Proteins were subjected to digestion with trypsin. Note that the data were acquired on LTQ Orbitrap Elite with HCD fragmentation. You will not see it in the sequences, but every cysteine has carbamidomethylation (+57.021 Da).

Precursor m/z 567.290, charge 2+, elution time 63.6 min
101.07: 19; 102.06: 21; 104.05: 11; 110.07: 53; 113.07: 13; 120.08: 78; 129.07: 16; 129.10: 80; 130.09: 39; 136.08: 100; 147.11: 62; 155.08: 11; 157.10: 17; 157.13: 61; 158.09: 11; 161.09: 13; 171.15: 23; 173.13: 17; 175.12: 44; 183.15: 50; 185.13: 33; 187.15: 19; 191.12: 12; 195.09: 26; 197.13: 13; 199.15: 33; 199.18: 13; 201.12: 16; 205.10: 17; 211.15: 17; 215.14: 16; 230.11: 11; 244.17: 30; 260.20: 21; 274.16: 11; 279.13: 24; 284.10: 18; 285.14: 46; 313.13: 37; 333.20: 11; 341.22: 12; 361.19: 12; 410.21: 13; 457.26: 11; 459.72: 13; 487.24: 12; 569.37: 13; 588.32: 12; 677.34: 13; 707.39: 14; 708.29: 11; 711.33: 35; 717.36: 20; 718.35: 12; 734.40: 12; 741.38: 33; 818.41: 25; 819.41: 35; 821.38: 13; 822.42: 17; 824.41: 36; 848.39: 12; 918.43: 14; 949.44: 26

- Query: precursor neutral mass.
  1132.565 Da [(m/z − 1.00728) × 2].

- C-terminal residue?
  The residue is arginine (R).

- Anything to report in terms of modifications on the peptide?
  No.

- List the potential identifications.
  {"AITMEINEGR": 0.99}

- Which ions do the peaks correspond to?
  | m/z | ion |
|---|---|
| 102.06 | immonium E |
| 104.05 | immonium M |
| 157.13 | a2 |
| 158.09 | y1-NH3 |
| 175.12 | y1 |
| 185.13 | b2 |
| 361.19 | y3 |
| 588.32 | y5 |
| 717.36 | y6 |
| 848.39 | y7 |
| 949.44 | y8 |